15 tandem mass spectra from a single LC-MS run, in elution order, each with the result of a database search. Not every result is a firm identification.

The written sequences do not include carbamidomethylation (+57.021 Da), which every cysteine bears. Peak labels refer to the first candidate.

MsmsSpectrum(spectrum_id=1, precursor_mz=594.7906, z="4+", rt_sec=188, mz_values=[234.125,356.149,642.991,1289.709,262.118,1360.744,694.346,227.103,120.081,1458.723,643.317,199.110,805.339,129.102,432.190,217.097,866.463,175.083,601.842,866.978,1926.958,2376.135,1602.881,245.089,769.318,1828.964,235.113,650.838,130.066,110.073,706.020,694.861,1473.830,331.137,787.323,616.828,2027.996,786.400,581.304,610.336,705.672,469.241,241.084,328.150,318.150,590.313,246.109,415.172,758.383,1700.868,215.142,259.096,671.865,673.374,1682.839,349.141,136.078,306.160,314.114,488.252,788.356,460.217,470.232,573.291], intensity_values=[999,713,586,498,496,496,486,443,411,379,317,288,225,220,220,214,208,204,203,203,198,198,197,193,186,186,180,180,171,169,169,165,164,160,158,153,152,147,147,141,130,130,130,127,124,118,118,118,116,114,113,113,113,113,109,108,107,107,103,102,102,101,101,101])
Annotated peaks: y11++ 650.838 | y12++ 694.346 | y13+ 1458.723 | y14++ 786.400 | y15+ 1700.868 | y17+ 1926.958 | y17+++ 642.991 | y18+ 2027.996 | y19+++ 705.672 | b2+ 262.118 | b7+ 805.339 | y1-H2O+ 129.102 | y11-H3PO4++ 601.842 | y12-H3PO4+ 1289.709 | y13-H3PO4+ 1360.744 | y14-H3PO4+ 1473.830 | y15-H3PO4+ 1602.881 | y15-H2O+ 1682.839 | y16-H3PO4++ 866.463 | y17-H3PO4+ 1828.964 | b2-NH3+ 245.089 | b3-H2O+ 331.137 | b4-H2O+ 432.190 | b7-H2O+ 787.323 | a2+ 234.125 | precursor+ 2376.135 | internal TP 199.110 | internal PE 227.103 | internal SGT 246.109 | internal TPE 328.150 | internal PEE 356.149 | imm. F 120.081
Peptide call: NFSTPEEIASGTSGRPRS[+79.9663]FKK
Posterior probability: 0.30
Competing matches: NFSTPEEIASGTS[+79.9663]GRPRSFKK (confidence 0.30); NFSTPEEIASGT[+79.9663]SGRPRSFKK (confidence 0.25)

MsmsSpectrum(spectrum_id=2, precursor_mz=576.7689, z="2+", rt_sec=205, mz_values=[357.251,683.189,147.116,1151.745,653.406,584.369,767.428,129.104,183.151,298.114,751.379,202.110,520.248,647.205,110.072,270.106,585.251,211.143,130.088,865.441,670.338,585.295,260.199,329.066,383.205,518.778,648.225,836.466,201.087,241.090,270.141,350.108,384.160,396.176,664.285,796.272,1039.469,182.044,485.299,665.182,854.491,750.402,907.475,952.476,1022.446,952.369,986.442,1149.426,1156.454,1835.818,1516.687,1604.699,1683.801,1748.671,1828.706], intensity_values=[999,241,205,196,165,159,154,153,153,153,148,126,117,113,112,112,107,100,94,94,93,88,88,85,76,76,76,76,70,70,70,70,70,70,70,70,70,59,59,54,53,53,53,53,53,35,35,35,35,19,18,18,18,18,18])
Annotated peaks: y2+ 260.199 | y3+ 357.251 | y6+ 584.369 | y7+ 751.379 | y10+ 1039.469 | y10++ 520.248 | b2+ 201.087 | b8+ 796.272 | y1-H2O+ 129.104 | y1-NH3+ 130.088 | y7-H3PO4+ 653.406 | y8-H3PO4+ 767.428 | y10-NH3+ 1022.446 | b3-H2O+ 270.106 | b7-H2O+ 665.182 | internal IP-CO 183.151 | internal IP 211.143
Peptide call: [+42.0106]-ASSNS[+79.9663]GGIPIK
Posterior probability: 0.90
Competing matches: [+42.0106]-ASS[+79.9663]NSGGIPIK (confidence 0.10)

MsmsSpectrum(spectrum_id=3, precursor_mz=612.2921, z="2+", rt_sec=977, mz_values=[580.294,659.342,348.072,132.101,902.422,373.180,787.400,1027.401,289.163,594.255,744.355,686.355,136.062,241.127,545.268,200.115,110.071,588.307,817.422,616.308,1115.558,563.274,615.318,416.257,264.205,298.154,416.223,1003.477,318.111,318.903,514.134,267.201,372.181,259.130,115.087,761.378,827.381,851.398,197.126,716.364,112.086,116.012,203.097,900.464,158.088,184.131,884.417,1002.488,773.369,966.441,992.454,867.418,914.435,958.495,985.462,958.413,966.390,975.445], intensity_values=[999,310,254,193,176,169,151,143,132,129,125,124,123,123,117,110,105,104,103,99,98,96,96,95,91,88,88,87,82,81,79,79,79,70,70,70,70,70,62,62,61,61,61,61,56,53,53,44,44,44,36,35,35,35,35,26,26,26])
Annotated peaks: y8+ 851.398 | y9+ 966.441 | b3+ 373.180 | b5+ 545.268 | b6+ 616.308 | b7+ 744.355 | b9+ 992.454 | y4-CH4SO+ 416.223 | y6-CH4SO+ 615.318 | y7-CH4SO+ 686.355 | b2-NH3+ 241.127 | a6+ 588.307 | a7+ 716.364 | precursor-CH4SO++ 580.294 | imm. R-NH3 112.086
Peptide call: TRDTAAQTM[+15.9949]GR
Posterior probability: 0.90
Competing matches: n/a

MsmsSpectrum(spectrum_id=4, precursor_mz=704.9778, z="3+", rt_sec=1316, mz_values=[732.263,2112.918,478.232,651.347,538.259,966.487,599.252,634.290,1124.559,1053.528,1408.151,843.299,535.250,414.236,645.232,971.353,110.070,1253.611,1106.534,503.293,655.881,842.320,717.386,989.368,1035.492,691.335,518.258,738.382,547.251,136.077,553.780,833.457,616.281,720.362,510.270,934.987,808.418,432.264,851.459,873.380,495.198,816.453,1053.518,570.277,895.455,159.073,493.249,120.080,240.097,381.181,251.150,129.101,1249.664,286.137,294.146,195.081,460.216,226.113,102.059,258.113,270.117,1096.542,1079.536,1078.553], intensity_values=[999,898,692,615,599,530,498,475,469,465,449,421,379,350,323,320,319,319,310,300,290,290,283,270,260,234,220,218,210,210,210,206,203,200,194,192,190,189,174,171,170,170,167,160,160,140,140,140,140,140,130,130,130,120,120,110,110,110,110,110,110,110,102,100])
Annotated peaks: y2+ 294.146 | y3+ 381.181 | y4+ 478.232 | y5+ 645.232 | y6+ 732.263 | y8+ 989.368 | b2+ 159.073 | b5+ 538.259 | b6+ 651.347 | b7+ 738.382 | b8+ 851.459 | b9+ 966.487 | b10+ 1053.518 | b11+ 1124.559 | b12+ 1253.611 | b13++ 691.335 | y1-H2O+ 129.101 | y4-CH4SO+ 414.236 | y4-H2O+ 460.216 | y5-H3PO4+ 547.251 | y6-H3PO4+ 634.290 | y7-H2O+ 842.320 | y7-NH3+ 843.299 | y8-H2O+ 971.353 | b7-H2O+ 720.362 | b8-H2O+ 833.457 | b10-H2O++ 518.258 | b11-H2O+ 1106.534 | b11-H2O++ 553.780 | a5+ 510.270 | precursor+ 2112.918 | internal LH 251.150 | imm. H 110.070
Peptide call: ASELHISLDSAEQSS[+79.9663]PSM[+15.9949]K
Posterior probability: 0.98
Competing matches: n/a

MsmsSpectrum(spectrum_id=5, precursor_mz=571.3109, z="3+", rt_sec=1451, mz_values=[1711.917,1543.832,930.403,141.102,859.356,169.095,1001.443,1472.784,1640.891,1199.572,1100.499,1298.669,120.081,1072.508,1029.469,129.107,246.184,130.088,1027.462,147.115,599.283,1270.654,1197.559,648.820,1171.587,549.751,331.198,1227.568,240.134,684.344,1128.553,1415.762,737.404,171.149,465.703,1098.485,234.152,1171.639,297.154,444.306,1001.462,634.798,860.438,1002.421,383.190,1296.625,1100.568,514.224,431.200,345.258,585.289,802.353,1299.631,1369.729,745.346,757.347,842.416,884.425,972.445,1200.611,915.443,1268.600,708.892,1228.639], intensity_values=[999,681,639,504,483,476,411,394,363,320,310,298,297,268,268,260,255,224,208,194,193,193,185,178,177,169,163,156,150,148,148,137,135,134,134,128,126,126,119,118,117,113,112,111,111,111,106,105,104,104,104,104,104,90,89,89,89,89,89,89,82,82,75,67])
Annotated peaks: y1+ 147.115 | y2+ 246.184 | y14+ 1415.762 | y15+ 1472.784 | y16+ 1543.832 | y17+ 1640.891 | b2+ 169.095 | b3+ 240.134 | b4+ 297.154 | b12+ 1098.485 | b12++ 549.751 | b14+ 1268.600 | b14++ 634.798 | b15++ 684.344 | y1-NH3+ 130.088 | a2+ 141.102 | precursor+ 1711.917 | imm. F 120.081
Peptide call: APAGGGGDRPFDAVVVVK
Posterior probability: 0.98
Competing matches: n/a

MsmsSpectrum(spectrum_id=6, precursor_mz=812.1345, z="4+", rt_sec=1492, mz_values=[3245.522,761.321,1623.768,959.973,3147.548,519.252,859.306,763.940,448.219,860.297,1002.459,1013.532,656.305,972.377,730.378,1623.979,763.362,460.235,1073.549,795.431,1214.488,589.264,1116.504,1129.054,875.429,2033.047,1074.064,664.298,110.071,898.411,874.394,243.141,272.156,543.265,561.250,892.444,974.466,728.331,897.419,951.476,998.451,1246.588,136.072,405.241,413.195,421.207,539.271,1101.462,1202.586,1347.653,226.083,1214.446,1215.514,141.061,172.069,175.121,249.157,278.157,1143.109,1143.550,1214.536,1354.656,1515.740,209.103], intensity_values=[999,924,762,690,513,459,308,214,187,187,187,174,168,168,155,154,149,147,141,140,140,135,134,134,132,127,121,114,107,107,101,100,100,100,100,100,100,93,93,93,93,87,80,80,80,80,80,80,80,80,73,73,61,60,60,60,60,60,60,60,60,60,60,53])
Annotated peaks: y1+ 175.121 | y4+ 448.219 | y5+ 519.252 | y6+ 656.305 | y8++ 421.207 | y9+ 898.411 | y19++ 959.973 | y21++ 1073.549 | b7+ 859.306 | b8+ 972.377 | b10+ 1214.488 | b11++ 664.298 | y19-NH3++ 951.476 | y22-NH3++ 1129.054 | b4-H3PO4+ 460.235 | b5-H3PO4+ 589.264 | b7-H3PO4+ 761.321 | b8-H3PO4+ 874.394 | b9-H3PO4+ 1002.459 | b10-H3PO4+ 1116.504 | precursor+ 3245.522 | internal AH 209.103 | imm. H 110.071
Peptide call: RAYS[+79.9663]EGDIQNLGGNTPRPEIVGNAHASGER
Posterior probability: 0.90
Competing matches: n/a

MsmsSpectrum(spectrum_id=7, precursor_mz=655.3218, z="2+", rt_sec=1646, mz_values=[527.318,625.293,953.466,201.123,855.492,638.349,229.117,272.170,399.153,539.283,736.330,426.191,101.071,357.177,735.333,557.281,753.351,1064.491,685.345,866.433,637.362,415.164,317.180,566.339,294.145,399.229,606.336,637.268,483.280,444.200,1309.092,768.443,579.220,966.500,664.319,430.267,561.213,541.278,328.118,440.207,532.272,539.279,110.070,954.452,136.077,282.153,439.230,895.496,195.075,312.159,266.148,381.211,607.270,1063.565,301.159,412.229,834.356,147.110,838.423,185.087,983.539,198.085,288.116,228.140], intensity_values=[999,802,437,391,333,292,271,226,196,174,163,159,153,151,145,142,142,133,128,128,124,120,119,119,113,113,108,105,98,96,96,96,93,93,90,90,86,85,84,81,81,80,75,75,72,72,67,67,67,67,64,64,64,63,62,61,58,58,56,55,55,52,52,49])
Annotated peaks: y3+ 415.164 | y5+ 625.293 | y6+ 753.351 | y7+ 866.433 | y8+ 953.466 | y9++ 541.278 | b2+ 229.117 | b3+ 357.177 | b6+ 685.345 | b8+ 895.496 | y3-H3PO4+ 317.180 | y4-H3PO4+ 430.267 | y5-H3PO4+ 527.318 | y6-H2O+ 735.333 | y6-NH3+ 736.330 | y8-H3PO4+ 855.492 | y9-H3PO4+ 983.539 | y9-NH3+ 1064.491 | y9-H2O++ 532.272 | b4-H2O+ 426.191 | b5-H2O+ 539.283 | a2+ 201.123 | precursor-H3PO4++ 606.336 | imm. Q 101.071
Peptide call: DLQSLQPLST[+79.9663]K
Posterior probability: 0.65
Competing matches: DLQSLQPLS[+79.9663]TK (confidence 0.35)

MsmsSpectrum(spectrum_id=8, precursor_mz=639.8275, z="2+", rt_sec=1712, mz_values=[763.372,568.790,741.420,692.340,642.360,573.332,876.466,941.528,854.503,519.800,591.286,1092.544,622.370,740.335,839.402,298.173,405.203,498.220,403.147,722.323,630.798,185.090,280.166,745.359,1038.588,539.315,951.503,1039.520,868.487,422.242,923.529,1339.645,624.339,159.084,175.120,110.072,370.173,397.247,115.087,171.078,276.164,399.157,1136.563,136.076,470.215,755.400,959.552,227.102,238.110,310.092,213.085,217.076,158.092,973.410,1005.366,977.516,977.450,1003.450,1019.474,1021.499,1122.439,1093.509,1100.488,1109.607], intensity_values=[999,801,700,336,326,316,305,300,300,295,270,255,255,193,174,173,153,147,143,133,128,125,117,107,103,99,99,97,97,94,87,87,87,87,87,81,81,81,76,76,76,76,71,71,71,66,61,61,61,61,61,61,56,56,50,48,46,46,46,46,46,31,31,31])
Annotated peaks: y1+ 175.120 | y2+ 276.164 | y5+ 573.332 | y6+ 740.335 | y7+ 839.402 | y9+ 1039.520 | y10+ 1136.563 | y10++ 568.790 | b6+ 539.315 | y1-NH3+ 158.092 | y6-H3PO4+ 642.360 | y6-H2O+ 722.323 | y7-H3PO4+ 741.420 | y8-H3PO4+ 854.503 | y9-H3PO4+ 941.528 | y9-H2O+ 1021.499 | y10-H3PO4+ 1038.588 | y10-H3PO4++ 519.800 | b5-H2O+ 422.242 | a2+ 115.087 | internal PS 185.090 | internal PSI-H2O 280.166 | internal PSI 298.173 | internal PSIV 397.247
Peptide call: AAPSIVS[+79.9663]PLSTR
Posterior probability: 0.98
Competing matches: n/a

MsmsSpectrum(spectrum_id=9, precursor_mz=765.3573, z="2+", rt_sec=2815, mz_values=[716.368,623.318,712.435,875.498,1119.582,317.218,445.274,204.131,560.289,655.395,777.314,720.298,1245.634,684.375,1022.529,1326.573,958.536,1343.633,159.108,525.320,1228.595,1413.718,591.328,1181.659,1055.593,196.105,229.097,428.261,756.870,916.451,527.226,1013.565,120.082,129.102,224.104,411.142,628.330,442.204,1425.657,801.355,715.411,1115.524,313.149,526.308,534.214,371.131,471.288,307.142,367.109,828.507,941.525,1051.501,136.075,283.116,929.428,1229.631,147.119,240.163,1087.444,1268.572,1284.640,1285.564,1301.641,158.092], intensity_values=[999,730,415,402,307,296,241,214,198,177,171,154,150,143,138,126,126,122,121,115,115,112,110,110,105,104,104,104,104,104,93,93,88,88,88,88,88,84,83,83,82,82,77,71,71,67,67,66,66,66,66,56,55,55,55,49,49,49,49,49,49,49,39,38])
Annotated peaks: y2+ 204.131 | y3+ 317.218 | y4+ 445.274 | y7+ 712.435 | y8+ 875.498 | y9+ 1022.529 | y10+ 1119.582 | y10++ 560.289 | b12+ 1326.573 | y1-H2O+ 129.102 | y9-CH4SO+ 958.536 | y11-H2O+ 1268.572 | y12-H3PO4+ 1245.634 | y12-H3PO4++ 623.318 | y13-NH3+ 1425.657 | b4-H3PO4+ 313.149 | b7-H3PO4+ 720.298 | b8-H3PO4+ 777.314 | b11-H3PO4+ 1115.524 | b12-H3PO4+ 1228.595 | precursor-H3PO4++ 716.368 | imm. Y 136.075
Peptide call: SVGS[+79.9663]PM[+15.9949]YGPLQIGK
Posterior probability: 0.98
Competing matches: n/a

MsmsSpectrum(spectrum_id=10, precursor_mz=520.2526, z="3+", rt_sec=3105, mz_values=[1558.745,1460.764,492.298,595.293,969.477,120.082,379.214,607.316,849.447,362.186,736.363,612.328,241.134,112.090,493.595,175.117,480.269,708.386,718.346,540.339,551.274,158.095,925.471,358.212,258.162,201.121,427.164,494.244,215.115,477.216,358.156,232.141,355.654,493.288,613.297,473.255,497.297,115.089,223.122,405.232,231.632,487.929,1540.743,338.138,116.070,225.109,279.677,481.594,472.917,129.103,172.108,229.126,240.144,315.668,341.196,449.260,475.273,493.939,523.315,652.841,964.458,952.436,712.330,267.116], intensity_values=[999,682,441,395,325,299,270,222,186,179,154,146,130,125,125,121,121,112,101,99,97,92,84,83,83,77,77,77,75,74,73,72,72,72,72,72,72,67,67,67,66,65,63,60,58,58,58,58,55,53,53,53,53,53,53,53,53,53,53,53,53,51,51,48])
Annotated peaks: y1+ 175.117 | y2+ 232.141 | y3+ 379.214 | y4+ 492.298 | y5+ 607.316 | y6+ 736.363 | y7+ 849.447 | y8+ 964.458 | b5++ 355.654 | b7+ 952.436 | y1-NH3+ 158.095 | y2-NH3+ 215.115 | y3-NH3+ 362.186 | y4-NH3+ 475.273 | y6-H2O+ 718.346 | b2-H2O+ 240.144 | b2-NH3+ 241.134 | b3-H3PO4+ 341.196 | b4-H3PO4+ 497.297 | b5-H3PO4+ 612.328 | b8-H3PO4+ 969.477 | precursor+ 1558.745 | imm. F 120.082
Peptide call: TRT[+79.9663]RDLEDLFGR
Posterior probability: 0.80
Competing matches: T[+79.9663]RTRDLEDLFGR (confidence 0.20)

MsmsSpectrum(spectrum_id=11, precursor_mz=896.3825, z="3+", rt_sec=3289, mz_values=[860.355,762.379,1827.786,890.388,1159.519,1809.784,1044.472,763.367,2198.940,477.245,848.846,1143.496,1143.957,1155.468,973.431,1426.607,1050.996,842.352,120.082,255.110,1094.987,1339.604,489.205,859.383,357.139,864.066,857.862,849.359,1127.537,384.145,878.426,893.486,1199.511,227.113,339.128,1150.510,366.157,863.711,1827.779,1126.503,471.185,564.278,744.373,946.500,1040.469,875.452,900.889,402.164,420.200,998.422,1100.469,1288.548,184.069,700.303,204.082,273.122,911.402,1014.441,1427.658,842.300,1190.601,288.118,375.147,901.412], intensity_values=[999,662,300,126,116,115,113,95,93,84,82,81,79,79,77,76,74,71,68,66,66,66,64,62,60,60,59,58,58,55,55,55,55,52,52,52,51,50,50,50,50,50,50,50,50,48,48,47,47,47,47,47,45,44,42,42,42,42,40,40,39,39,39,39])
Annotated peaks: y5++ 288.118 | y8+ 860.355 | y9+ 973.431 | y10+ 1044.472 | y11+ 1159.519 | y12+ 1288.548 | y16++ 900.889 | y20+ 2198.940 | y21++ 1143.496 | b4+ 273.122 | b5+ 402.164 | b6+ 489.205 | b14++ 700.303 | b17++ 857.862 | b18+ 1827.779 | y5-H3PO4+ 477.245 | y6-H3PO4+ 564.278 | y8-H3PO4+ 762.379 | y8-H2O+ 842.352 | y9-H3PO4+ 875.452 | y10-H3PO4+ 946.500 | y17-H3PO4++ 901.412 | y20-H3PO4++ 1050.996 | y22-NH3++ 1199.511 | b3-H2O+ 184.069 | b4-H2O+ 255.110 | b5-H2O+ 384.145 | b6-H2O+ 471.185 | b17-H2O++ 848.846 | b18-H2O+ 1809.784 | precursor-H3PO4+++ 863.711 | precursor-H2O+++ 890.388 | imm. F 120.082
Peptide call: GGSAESPDSVHNNFEDALPTSGS[+79.9663]FGK
Posterior probability: 0.80
Competing matches: GGSAESPDSVHNNFEDALPTS[+79.9663]GSFGK (confidence 0.10)

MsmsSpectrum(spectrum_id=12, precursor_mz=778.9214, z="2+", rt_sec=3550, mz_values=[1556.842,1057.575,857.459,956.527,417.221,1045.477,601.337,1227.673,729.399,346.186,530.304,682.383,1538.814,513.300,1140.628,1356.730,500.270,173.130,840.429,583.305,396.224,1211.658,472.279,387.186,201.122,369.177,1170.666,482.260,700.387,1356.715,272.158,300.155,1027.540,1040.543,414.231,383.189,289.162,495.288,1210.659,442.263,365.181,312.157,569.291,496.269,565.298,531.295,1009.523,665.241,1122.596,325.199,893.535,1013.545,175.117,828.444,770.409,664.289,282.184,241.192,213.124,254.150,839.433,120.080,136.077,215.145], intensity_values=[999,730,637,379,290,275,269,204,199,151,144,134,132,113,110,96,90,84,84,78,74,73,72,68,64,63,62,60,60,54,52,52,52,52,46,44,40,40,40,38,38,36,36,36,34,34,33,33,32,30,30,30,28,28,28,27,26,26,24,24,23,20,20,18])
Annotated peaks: y1+ 175.117 | y2+ 289.162 | y3+ 346.186 | y4+ 417.221 | y5+ 530.304 | y6+ 601.337 | y7+ 729.399 | y8+ 857.459 | y9+ 956.527 | y10+ 1057.575 | y11+ 1170.666 | y12+ 1227.673 | y13+ 1356.730 | b2+ 201.122 | b4+ 387.186 | b5+ 500.270 | b7+ 700.387 | b8+ 828.444 | b10+ 1027.540 | b11+ 1140.628 | b12+ 1211.658 | y8-NH3+ 840.429 | y10-NH3+ 1040.543 | y12-NH3+ 1210.659 | b3-H2O+ 312.157 | b4-H2O+ 369.177 | b5-H2O+ 482.260 | b6-H2O+ 583.305 | b7-H2O+ 682.383 | b10-H2O+ 1009.523 | b11-H2O+ 1122.596 | a2+ 173.130 | a5+ 472.279 | precursor-NH3++ 770.409 | precursor+ 1556.842 | internal LEG 300.155 | internal LTVQ 442.263
Peptide call: SLEGLTVQQALAGNR
Posterior probability: 0.99
Competing matches: n/a
Another precursor seems to contribute: SLAAAVPLAVDGESSGN (2+, m/z 779.39): b3+ 272.158 | b6+ 513.300 | y7+ 665.241 | y11+ 1045.477

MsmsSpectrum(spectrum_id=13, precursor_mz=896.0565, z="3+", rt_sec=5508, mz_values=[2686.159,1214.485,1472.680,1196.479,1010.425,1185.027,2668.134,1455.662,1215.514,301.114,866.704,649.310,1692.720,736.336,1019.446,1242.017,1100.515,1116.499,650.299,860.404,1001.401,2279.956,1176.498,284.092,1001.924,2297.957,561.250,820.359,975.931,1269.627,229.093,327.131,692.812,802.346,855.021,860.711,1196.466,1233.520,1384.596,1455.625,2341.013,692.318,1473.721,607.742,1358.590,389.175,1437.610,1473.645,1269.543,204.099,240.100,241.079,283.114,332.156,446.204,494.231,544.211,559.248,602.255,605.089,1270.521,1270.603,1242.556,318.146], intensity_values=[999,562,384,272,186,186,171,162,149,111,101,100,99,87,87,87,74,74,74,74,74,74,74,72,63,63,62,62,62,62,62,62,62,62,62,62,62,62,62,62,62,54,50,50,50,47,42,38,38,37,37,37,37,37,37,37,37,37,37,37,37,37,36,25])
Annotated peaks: y2+ 204.099 | y3+ 318.146 | y4+ 389.175 | y7+ 736.336 | y13+ 1472.680 | b10+ 1214.485 | b10++ 607.742 | b14+ 1692.720 | b16++ 975.931 | b17++ 1019.446 | b19+ 2297.957 | b20++ 1185.027 | b21++ 1242.017 | y3-NH3+ 301.114 | y12-NH3+ 1358.590 | y13-NH3+ 1455.662 | y22-NH3++ 1270.521 | b2-H2O+ 240.100 | b2-NH3+ 241.079 | b3-H2O+ 327.131 | b7-H3PO4+ 820.359 | b10-H3PO4+ 1116.499 | b10-H2O+ 1196.479 | b17-H2O++ 1010.425 | b19-H2O+ 2279.956 | b19-H3PO4++ 1100.515 | b20-NH3++ 1176.498 | b21-NH3++ 1233.520 | precursor+ 2686.159 | internal NN 229.093 | internal PYAN 446.204
Peptide call: EQSYSRS[+79.9663]PAQPPQREESPYANNA
Posterior probability: 0.50
Competing matches: EQS[+79.9663]YSRSPAQPPQREESPYANNA (confidence 0.25); EQSYS[+79.9663]RSPAQPPQREESPYANNA (confidence 0.15)

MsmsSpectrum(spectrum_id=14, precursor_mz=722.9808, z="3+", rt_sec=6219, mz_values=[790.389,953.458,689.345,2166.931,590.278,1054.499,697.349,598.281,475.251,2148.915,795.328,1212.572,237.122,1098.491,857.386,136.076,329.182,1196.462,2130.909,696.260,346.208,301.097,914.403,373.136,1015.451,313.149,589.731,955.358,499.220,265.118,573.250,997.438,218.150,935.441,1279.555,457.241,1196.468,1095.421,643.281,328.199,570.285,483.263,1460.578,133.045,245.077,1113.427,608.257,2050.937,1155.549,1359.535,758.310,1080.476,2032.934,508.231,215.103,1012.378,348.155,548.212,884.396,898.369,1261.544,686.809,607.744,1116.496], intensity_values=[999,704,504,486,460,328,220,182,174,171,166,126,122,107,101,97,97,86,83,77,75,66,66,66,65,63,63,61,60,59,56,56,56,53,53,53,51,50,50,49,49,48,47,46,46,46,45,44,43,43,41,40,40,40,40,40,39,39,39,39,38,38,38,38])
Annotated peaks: y2+ 218.150 | y3+ 346.208 | y4+ 475.251 | y5+ 590.278 | y6+ 689.345 | y7+ 790.389 | y8+ 953.458 | y9+ 1054.499 | y10+ 1155.549 | y11+ 1212.572 | y12++ 686.809 | b2+ 215.103 | b6+ 696.260 | b7+ 795.328 | b8+ 955.358 | b9+ 1012.378 | b10+ 1113.427 | b11++ 607.744 | y3-H2O+ 328.199 | y3-NH3+ 329.182 | y4-H2O+ 457.241 | y5-NH3+ 573.250 | y8-H2O+ 935.441 | b6-H3PO4+ 598.281 | b7-H3PO4+ 697.349 | b8-H3PO4+ 857.386 | b9-H3PO4+ 914.403 | b10-H3PO4+ 1015.451 | b10-H2O+ 1095.421 | b10-H3PO4++ 508.231 | b10-H2O++ 548.212 | b11-H3PO4+ 1116.496 | b11-H2O+ 1196.468 | b12-H3PO4+ 1279.555 | b12-H2O+ 1359.535 | b13-H2O+ 1460.578 | precursor+ 2166.931 | internal TY-CO 237.122 | internal DE 245.077 | internal TY 265.118 | internal DEQ 373.136 | imm. Y 136.076
Peptide call: VDS[+79.9663]KGEVCGTTYTVDEQAK
Posterior probability: 0.99
Competing matches: n/a

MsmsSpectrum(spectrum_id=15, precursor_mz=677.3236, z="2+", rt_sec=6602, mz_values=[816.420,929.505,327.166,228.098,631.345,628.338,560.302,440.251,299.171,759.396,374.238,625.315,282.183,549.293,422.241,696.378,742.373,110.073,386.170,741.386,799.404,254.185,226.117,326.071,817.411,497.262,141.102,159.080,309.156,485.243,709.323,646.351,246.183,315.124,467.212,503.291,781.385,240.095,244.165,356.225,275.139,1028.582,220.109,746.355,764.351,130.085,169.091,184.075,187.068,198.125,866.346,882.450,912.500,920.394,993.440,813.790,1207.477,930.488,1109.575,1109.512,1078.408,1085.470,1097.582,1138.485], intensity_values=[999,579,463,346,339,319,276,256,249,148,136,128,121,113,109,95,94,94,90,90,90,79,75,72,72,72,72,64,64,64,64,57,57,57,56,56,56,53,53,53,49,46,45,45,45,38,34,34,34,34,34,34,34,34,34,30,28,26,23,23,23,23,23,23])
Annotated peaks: y2+ 246.183 | y3+ 374.238 | y4+ 503.291 | y5+ 560.302 | y6+ 631.345 | y7+ 759.396 | y8+ 816.420 | y9+ 929.505 | y10+ 1028.582 | b3+ 326.071 | y1-NH3+ 130.085 | y7-H2O+ 741.386 | y7-NH3+ 742.373 | y8-NH3+ 799.404 | y11-H3PO4+ 1097.582 | y11-H3PO4++ 549.293 | b3-H3PO4+ 228.098 | b4-H3PO4+ 327.166 | b5-H3PO4+ 440.251 | b6-H3PO4+ 497.262 | b8-H3PO4+ 696.378 | b12-H3PO4+ 1109.575 | precursor-H3PO4++ 628.338 | internal LGQ 299.171 | internal QAGE 386.170
Peptide call: TGS[+79.9663]VLGQAGEQVK
Posterior probability: 0.95
Competing matches: n/a

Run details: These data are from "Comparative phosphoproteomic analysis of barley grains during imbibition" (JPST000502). Sample conditions: organism: Hordeum vulgare; strain: Golden Promise; material: embryo; extract: phosphopeptide enrichment (HAMMOC, titania). Digestion enzyme: trypsin. Mass spectrometer used: TripleTOF 5600.